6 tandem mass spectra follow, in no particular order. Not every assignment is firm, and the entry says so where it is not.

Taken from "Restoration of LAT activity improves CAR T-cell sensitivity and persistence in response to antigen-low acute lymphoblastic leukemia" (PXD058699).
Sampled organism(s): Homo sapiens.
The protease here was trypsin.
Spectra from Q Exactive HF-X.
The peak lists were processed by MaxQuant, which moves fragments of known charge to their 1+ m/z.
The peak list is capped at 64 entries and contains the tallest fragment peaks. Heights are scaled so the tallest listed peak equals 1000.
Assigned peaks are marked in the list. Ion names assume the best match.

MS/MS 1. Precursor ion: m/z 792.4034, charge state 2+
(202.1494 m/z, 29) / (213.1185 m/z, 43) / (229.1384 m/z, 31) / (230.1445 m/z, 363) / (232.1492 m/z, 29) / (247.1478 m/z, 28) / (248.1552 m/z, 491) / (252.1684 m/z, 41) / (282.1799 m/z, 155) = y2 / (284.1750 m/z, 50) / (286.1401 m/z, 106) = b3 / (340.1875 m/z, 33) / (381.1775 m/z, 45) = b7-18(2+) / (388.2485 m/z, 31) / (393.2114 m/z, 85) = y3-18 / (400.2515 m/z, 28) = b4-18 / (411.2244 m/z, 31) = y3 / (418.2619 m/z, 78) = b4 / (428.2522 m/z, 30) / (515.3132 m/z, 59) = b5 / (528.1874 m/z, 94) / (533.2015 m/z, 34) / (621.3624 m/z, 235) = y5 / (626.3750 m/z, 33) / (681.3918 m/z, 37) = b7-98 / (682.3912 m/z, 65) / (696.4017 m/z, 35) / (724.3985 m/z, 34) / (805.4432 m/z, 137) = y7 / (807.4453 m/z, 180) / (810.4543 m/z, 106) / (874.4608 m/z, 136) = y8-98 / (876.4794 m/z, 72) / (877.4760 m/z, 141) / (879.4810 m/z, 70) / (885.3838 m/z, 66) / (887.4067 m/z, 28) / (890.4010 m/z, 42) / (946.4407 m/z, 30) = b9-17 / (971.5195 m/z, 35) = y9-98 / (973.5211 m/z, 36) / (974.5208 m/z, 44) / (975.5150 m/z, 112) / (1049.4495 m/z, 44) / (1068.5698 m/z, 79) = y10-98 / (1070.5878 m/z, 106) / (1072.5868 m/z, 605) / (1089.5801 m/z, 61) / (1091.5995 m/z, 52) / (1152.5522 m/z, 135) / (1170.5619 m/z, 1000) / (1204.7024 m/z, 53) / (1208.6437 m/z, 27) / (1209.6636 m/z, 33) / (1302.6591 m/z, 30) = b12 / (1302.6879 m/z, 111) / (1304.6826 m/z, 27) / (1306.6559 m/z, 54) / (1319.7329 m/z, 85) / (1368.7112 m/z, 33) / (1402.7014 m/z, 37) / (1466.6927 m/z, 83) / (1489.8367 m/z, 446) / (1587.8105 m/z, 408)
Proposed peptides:
#1 AVDK[+4.0251]PPS[+79.9663]PSPIEMK[+4.0251] [confident]
Modifications: a SILAC label on K4, phosphorylation on S7 and a SILAC label on K14
Precursor error: +0.3 ppm
Matched intensity: 18%

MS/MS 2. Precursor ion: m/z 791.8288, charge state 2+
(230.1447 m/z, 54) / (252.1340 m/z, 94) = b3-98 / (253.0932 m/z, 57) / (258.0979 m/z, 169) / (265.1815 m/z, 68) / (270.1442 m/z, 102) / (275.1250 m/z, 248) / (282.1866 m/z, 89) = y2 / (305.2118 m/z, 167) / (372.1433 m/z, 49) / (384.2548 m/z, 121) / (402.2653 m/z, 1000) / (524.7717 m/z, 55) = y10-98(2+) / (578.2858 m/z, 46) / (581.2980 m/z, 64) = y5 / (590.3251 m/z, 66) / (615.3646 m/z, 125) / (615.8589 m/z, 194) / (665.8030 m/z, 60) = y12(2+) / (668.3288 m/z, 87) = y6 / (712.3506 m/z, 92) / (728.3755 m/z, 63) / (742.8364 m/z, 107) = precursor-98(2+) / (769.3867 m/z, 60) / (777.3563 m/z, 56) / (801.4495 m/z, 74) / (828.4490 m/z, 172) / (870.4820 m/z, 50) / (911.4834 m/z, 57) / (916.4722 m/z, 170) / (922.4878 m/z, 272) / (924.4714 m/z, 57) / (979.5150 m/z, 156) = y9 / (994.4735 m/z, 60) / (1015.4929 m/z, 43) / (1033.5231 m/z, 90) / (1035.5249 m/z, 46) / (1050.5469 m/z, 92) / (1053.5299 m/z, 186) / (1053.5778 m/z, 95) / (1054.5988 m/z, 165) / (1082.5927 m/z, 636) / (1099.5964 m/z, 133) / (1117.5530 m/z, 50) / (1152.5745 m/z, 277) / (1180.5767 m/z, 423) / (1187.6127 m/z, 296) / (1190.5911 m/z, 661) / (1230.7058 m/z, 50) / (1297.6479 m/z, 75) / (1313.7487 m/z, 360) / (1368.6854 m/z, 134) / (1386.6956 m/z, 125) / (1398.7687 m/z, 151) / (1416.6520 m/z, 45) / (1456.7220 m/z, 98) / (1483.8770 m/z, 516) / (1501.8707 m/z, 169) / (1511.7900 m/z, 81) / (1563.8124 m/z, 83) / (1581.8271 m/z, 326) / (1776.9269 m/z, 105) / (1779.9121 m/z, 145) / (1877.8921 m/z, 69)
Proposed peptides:
#1 T[+79.9663]APSS[+79.9663]PLTSPSDTR[+6.0201] [tentative]
#2 TAPS[+79.9663]S[+79.9663]PLTSPSDTR[+6.0201] [doubtful]
The site of the modification is ambiguous.

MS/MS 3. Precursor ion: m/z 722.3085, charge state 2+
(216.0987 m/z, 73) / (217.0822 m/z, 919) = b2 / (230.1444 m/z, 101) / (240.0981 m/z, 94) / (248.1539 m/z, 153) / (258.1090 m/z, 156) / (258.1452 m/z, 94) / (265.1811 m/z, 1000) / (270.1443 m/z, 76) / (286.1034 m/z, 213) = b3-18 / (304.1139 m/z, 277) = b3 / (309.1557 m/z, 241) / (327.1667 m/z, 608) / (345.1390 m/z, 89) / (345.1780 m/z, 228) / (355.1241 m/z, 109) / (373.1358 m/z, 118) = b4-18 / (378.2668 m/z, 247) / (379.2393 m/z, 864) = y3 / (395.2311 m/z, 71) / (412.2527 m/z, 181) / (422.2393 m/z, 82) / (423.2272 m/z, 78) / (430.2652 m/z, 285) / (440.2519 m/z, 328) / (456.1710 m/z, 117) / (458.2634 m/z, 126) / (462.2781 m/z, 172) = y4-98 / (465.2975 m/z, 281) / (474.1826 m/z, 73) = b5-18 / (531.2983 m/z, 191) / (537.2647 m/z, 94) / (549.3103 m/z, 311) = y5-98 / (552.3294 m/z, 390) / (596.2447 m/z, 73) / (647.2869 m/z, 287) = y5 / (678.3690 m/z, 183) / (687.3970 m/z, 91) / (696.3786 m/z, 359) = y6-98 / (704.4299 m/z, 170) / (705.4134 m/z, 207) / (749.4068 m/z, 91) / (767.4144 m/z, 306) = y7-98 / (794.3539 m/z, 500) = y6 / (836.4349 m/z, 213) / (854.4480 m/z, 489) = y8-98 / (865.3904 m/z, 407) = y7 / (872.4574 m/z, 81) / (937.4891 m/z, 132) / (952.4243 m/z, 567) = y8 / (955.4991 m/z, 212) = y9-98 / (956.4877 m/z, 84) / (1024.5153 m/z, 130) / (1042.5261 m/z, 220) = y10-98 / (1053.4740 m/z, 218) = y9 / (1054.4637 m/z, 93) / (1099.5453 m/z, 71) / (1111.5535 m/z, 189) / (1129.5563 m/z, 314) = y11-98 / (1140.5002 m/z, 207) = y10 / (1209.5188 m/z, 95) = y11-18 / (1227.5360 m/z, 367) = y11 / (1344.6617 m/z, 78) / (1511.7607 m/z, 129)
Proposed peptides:
#1 SESSTSAFST[+79.9663]PTR[+6.0201] [fairly confident]
#2 SESSTSAFS[+79.9663]TPTR[+6.0201] [doubtful]
The site of the modification is ambiguous.
Modifications: phosphorylation on T10 and a heavy SILAC label on R13
Precursor error: +0.2 ppm
Matched intensity: 50%

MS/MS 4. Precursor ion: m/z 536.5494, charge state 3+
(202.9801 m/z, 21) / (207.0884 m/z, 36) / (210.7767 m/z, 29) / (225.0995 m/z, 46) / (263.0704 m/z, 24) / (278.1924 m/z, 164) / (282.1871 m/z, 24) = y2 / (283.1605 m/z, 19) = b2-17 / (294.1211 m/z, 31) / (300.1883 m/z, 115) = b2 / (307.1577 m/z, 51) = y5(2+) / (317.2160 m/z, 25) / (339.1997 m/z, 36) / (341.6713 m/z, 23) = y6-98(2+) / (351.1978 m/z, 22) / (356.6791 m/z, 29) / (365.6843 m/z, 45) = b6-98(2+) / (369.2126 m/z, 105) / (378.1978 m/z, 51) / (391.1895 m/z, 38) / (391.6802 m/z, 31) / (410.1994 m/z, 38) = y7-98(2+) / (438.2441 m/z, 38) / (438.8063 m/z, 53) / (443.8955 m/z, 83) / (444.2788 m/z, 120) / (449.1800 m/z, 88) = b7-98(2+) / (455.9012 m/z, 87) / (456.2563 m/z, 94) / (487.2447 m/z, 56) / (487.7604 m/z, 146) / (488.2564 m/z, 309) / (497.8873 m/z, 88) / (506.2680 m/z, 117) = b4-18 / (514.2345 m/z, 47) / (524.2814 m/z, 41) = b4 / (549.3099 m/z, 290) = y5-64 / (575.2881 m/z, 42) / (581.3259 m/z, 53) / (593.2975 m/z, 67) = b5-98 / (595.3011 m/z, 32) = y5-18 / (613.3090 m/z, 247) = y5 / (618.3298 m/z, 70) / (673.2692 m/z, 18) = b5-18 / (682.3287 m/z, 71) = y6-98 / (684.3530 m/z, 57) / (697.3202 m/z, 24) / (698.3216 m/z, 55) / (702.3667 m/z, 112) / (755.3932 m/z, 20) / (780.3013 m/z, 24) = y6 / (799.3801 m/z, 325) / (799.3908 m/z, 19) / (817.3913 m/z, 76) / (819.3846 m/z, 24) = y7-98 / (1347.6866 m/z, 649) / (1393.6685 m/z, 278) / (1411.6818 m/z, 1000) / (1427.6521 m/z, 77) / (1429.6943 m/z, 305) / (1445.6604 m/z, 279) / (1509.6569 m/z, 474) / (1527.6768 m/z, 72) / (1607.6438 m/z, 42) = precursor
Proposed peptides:
#1 R[+6.0201]HSHS[+79.9663]HS[+79.9663]PM[+15.9949]STR[+6.0201] [leaning]
#2 R[+6.0201]HS[+79.9663]HSHS[+79.9663]PM[+15.9949]STR[+6.0201] [doubtful]
The site of the modification is ambiguous.

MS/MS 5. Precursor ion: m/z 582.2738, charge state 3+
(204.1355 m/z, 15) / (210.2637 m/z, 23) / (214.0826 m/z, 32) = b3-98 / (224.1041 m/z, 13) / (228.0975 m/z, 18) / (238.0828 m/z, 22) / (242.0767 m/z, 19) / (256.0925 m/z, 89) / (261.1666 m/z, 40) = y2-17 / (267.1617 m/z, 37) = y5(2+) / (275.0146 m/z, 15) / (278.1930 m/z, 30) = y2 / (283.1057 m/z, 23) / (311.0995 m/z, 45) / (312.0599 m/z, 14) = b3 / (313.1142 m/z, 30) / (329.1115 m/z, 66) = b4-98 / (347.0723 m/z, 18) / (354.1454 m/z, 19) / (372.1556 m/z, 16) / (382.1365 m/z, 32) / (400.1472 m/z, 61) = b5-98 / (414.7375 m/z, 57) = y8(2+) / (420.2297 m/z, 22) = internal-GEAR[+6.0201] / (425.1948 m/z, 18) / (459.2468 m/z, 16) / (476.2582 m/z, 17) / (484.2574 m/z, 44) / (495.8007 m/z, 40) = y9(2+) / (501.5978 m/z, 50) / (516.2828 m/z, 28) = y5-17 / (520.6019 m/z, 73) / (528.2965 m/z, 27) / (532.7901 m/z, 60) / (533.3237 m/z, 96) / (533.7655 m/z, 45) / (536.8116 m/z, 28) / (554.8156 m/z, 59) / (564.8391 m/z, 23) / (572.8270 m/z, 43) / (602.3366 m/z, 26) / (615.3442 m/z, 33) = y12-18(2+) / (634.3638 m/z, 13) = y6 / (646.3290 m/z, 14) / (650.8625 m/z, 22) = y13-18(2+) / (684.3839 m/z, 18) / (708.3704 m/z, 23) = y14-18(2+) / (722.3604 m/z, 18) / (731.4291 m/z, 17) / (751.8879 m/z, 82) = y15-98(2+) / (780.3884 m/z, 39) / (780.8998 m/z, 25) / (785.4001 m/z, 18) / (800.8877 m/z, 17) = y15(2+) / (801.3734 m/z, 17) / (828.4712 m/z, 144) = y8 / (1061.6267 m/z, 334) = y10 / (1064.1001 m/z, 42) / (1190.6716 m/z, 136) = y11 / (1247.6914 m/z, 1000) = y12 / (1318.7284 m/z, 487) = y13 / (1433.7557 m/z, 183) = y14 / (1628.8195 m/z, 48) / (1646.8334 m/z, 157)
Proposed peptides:
#1 SGS[+79.9663]DAGEAR[+6.0201]PPTPASPR[+6.0201] [fairly confident]
#2 S[+79.9663]GSDAGEAR[+6.0201]PPTPASPR[+6.0201] [doubtful]
The site of the modification is ambiguous.
Modifications: phosphorylation on S3, a heavy SILAC label on R9 and a heavy SILAC label on R17
Precursor error: +0.9 ppm
Matched intensity: 67%

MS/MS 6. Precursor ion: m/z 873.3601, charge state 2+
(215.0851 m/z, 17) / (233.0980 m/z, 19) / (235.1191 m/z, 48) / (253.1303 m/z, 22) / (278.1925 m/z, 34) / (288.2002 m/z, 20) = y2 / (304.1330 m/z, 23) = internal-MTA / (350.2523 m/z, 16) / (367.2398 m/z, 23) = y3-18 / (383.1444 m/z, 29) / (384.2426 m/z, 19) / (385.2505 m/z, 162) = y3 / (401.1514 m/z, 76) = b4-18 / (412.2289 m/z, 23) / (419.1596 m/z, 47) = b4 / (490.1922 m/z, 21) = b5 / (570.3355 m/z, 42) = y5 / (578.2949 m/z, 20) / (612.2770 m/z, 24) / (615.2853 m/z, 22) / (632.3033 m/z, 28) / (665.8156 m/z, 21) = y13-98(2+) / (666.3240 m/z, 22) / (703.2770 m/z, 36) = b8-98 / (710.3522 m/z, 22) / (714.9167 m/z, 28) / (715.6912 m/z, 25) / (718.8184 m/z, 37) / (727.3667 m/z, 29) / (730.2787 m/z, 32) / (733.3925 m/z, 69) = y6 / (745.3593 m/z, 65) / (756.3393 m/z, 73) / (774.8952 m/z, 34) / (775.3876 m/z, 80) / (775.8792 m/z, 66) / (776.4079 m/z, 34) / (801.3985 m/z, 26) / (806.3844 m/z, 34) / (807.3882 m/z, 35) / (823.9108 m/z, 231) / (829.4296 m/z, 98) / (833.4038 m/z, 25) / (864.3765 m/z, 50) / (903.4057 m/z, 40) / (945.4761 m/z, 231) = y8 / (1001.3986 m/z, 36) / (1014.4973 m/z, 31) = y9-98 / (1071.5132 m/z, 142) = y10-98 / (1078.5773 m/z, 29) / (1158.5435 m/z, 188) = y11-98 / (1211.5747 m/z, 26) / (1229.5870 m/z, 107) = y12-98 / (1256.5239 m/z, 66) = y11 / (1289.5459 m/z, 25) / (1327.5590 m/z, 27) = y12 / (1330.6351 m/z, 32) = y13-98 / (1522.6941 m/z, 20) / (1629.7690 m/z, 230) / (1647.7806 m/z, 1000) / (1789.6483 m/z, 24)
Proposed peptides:
#1 ADMTASGS[+79.9663]PDYGQPHK[+4.0251] [confident]
Modifications: phosphorylation on S8 and a SILAC label on K16
Precursor error: -0.5 ppm
Matched intensity: 33%